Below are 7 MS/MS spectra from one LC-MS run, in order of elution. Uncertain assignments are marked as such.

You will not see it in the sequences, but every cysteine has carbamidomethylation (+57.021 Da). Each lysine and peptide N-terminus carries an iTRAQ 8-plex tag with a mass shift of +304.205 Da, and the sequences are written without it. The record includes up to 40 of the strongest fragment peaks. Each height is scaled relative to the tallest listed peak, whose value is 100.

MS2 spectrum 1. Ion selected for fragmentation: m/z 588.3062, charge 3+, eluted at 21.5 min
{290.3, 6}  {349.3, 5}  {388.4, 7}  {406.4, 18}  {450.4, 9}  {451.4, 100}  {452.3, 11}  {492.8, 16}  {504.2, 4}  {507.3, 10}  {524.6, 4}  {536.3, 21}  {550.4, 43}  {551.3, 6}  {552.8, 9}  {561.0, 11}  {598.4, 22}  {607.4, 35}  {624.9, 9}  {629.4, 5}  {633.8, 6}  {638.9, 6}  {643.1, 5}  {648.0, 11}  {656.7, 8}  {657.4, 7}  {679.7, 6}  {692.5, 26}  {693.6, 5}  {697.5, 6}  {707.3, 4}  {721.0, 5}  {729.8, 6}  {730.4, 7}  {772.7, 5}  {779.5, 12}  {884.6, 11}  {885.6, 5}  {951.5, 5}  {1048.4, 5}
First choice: TTGQSN(deam)GDM(ox)VK
Confidence: 0.95
Other candidates: none
Chemical formula: C58[13C]14H123N19[15N]2O27S
Order not fixed by the main ion series: G3-Q4, N6-G7
Ion assignments: 349.3 -> y3 2+, 406.4 -> b1, 451.4 -> y1, 452.3 -> y1 iso1, 492.8 -> y6 2+, 507.3 -> b2, 536.3 -> y7 2+ or a3, 550.4 -> y2, 551.3 -> y2 iso1, 598.4 -> b9-H2O 2+, 607.4 -> b9 2+, 648.0 -> b10-H2O 2+, 692.5 -> b4, 693.6 -> b4 iso1, 697.5 -> y3, 779.5 -> b5, 951.5 -> b7

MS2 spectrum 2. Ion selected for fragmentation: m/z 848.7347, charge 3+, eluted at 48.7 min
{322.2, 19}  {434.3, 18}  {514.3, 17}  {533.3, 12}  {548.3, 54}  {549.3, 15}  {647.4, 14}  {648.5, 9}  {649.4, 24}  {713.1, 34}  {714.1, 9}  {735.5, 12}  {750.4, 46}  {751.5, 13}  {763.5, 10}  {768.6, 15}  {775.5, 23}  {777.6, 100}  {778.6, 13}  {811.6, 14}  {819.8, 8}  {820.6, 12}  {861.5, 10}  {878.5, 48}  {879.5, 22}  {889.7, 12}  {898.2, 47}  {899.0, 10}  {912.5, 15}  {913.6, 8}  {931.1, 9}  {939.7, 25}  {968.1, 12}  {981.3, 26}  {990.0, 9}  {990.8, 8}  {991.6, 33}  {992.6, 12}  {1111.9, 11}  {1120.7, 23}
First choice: EVNQHDED(-h2o)GNELQTTPEFR
Confidence: 0.55
Other candidates: EVNQHDE(-h2o)DGNELQTTPEFR (0.15); EVNQHD(-h2o)EDGNELQTTPEFR (0.15)
These differ only in where the modification sits.
Ion assignments for the first candidate: 322.2 -> y2, 434.3 -> b1, 514.3 -> b6 2+, 533.3 -> b2, 548.3 -> y4, 549.3 -> y4 iso1, 647.4 -> b3, 649.4 -> y5, 713.1 -> b10 2+, 750.4 -> y6, 751.5 -> y6 iso1, 768.6 -> b11-H2O 2+, 775.5 -> b4, 777.6 -> b11 2+, 878.5 -> y7, 879.5 -> y7 iso1, 898.2 -> b13 2+, 912.5 -> b5, 913.6 -> b5 iso1, 990.0 -> b15-H2O 2+, 991.6 -> y8, 992.6 -> y8 iso1, 1120.7 -> y9

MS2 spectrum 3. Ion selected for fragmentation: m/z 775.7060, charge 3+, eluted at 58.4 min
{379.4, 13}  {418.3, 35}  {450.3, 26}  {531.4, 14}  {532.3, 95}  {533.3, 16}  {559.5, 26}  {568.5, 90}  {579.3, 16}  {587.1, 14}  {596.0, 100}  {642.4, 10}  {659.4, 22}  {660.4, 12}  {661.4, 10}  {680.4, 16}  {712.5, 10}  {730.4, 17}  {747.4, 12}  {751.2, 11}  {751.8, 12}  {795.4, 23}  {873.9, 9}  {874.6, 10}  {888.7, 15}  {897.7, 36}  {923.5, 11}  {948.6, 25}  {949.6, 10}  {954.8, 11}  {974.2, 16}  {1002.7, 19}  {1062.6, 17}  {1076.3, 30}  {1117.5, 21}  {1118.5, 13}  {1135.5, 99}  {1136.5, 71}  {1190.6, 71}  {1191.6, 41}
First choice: LNPTW(diox)NQPDQDTEAGFR
Confidence: 0.90
Other candidates: none
Chemical formula: C93[13C]7H149N28[15N]O35
Protein: MYG1 exonuclease (Myg1, Q641W2)
Order not fixed by the main ion series: P3-T4, P8-D9
Ion assignments: 379.4 -> y3, 418.3 -> b1, 450.3 -> y4, 532.3 -> b2, 533.3 -> b2 iso1, 568.5 -> y10 2+, 579.3 -> y5, 596.0 -> b7 2+, 680.4 -> y6, 712.5 -> b4-H2O, 730.4 -> b4, 795.4 -> y7, 873.9 -> b12 2+, 897.7 -> y15 2+, 923.5 -> y8, 948.6 -> b5, 949.6 -> b5 iso1, 954.8 -> y16 2+, 974.2 -> b14 2+, 1002.7 -> b15 2+, 1062.6 -> b6, 1076.3 -> b16 2+, 1117.5 -> y10-H2O, 1118.5 -> y10-H2O iso1, 1135.5 -> y10, 1136.5 -> y10 iso1, 1190.6 -> b7, 1191.6 -> b7 iso1

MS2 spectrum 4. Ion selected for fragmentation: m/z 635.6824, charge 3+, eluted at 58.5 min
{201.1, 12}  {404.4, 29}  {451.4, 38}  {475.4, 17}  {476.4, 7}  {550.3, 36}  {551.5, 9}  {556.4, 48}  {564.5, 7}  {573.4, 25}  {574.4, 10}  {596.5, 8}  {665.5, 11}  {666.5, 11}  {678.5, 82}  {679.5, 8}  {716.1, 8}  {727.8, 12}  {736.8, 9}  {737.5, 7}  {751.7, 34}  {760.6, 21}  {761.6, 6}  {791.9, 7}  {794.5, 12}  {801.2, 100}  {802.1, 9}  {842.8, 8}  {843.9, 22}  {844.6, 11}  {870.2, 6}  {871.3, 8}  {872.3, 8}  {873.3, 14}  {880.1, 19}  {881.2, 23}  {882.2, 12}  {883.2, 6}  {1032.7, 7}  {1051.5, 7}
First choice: VAVGELTDEDVK, carrying a sodium ion in place of a proton (+21.982 Da) at an undetermined site
Confidence: 0.90
Other candidates: none
Ion assignments: 404.4 -> b1, 451.4 -> y1, 475.4 -> b2, 476.4 -> b2 iso1, 550.3 -> y2, 551.5 -> y2 iso1, 556.4 -> b8 2+, 564.5 -> y7-H2O 2+, 573.4 -> y7 2+, 665.5 -> y3, 666.5 -> y9 2+, 678.5 -> b10 2+, 716.1 -> y10 2+, 727.8 -> b11 2+, 751.7 -> y11 2+, 760.6 -> b5, 761.6 -> b5 iso1, 794.5 -> y4, 1032.7 -> y6

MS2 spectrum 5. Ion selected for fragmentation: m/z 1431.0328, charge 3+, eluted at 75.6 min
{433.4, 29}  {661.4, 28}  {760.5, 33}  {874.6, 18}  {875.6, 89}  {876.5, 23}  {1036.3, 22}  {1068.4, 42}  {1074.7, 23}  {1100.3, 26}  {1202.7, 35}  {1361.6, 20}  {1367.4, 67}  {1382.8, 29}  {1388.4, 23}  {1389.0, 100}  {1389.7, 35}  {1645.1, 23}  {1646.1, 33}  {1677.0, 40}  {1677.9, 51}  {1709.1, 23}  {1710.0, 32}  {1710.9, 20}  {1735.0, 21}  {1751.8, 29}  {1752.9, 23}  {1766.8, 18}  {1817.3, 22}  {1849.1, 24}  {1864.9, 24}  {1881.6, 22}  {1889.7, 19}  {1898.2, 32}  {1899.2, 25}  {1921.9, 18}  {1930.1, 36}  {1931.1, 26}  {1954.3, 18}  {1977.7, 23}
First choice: QVEVDAQQCM(ox)LEILDTAGTEQFTAMRDLYM(diox)K
Confidence: 0.20
Other candidates: QVEVDAQQCM(ox)LEILDTAGTEQFTAM(diox)RDLYMK (0.15)
These differ only in where the modification sits.
Ion assignments for the first candidate: 433.4 -> b1 or y1-H2O, 661.4 -> b3, 760.5 -> b4, 875.6 -> b5, 876.5 -> b5 iso1, 1074.7 -> b7, 1100.3 -> y16 2+, 1202.7 -> b8, 1382.8 -> y21-H2O 2+, 1709.1 -> y26 2+, 1751.8 -> b12, 1752.9 -> b12 iso1, 1766.8 -> y27 2+, 1864.9 -> b13, 1930.1 -> y30 2+

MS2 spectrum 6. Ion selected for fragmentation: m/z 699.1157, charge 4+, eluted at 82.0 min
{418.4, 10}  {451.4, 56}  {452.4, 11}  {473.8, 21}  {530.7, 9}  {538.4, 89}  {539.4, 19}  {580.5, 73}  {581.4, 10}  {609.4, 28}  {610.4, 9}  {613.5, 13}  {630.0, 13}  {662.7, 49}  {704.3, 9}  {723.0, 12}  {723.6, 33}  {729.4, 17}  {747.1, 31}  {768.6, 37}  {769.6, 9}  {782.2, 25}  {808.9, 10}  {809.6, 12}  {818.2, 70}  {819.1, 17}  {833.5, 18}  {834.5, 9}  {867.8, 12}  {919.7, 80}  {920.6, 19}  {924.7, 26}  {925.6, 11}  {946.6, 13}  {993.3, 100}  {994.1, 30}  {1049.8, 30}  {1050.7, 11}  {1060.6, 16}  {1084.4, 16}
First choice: LGEDNINVVEGNEQFISASK with a sodium ion in place of a proton (+21.982 Da) (unlocalised)
Confidence: 0.90
Other candidates: none
Protein: Serine protease 1 (PRSS1, P00760)
Ion assignments: 418.4 -> b1, 451.4 -> y1, 452.4 -> y1 iso1, 538.4 -> y2, 539.4 -> y2 iso1, 580.5 -> b8 2+, 609.4 -> y3, 610.4 -> y3 iso1, 704.3 -> y10 2+, 723.0 -> b11 2+, 768.6 -> y11 2+, 809.6 -> y5, 818.2 -> y12 2+, 833.5 -> b5, 834.5 -> b5 iso1, 867.8 -> y13 2+, 919.7 -> b14 2+, 924.7 -> y14 2+, 946.6 -> b6, 993.3 -> b15 2+, 1049.8 -> b16 2+, 1060.6 -> b7

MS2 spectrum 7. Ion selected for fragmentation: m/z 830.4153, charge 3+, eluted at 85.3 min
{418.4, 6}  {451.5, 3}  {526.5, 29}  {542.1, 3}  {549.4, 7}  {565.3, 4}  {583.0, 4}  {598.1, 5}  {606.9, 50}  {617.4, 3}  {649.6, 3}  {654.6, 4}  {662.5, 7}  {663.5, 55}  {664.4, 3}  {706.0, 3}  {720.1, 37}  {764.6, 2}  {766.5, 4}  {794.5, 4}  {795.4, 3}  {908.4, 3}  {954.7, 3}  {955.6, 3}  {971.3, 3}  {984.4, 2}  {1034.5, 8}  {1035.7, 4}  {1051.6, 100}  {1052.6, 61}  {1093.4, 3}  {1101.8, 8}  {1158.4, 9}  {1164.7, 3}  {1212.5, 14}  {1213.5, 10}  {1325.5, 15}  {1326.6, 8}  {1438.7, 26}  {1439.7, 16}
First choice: IM(ox)DNCEELIPEYLNFIR
Confidence: 0.99
Other candidates: none
Chemical formula: C103[13C]7H173N26[15N]O34S2
Cleavage: one end was not made by the enzyme
Order not fixed by the main ion series: D3-N4, C5-E7, P10-Y12, N14-F15
Ion assignments: 418.4 -> b1, 526.5 -> y8 2+, 549.4 -> y4, 565.3 -> b2, 583.0 -> y9 2+, 606.9 -> b7 2+, 654.6 -> b8-H2O 2+, 662.5 -> y5, 663.5 -> b8 2+, 720.1 -> b9 2+, 766.5 -> a4, 794.5 -> b4, 971.3 -> b13 2+, 1034.5 -> y8-NH3, 1051.6 -> y8, 1052.6 -> y8 iso1, 1101.8 -> b15 2+, 1158.4 -> b16 2+, 1164.7 -> y9, 1212.5 -> b7, 1213.5 -> b7 iso1, 1325.5 -> b8, 1326.6 -> b8 iso1, 1438.7 -> b9, 1439.7 -> b9 iso1

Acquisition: The sample was obtained from Rattus rattus. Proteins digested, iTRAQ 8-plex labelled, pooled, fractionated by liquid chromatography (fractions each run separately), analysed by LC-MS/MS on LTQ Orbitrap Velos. Sample conditions: material: INS-1E insulinoma cells; strain: INS-1E. Proteolytic enzyme: trypsin. Tandem mass spectra were obtained on LTQ Orbitrap Velos by means of CID fragmentation. The fragment scans are low resolution (about ±0.5 m/z).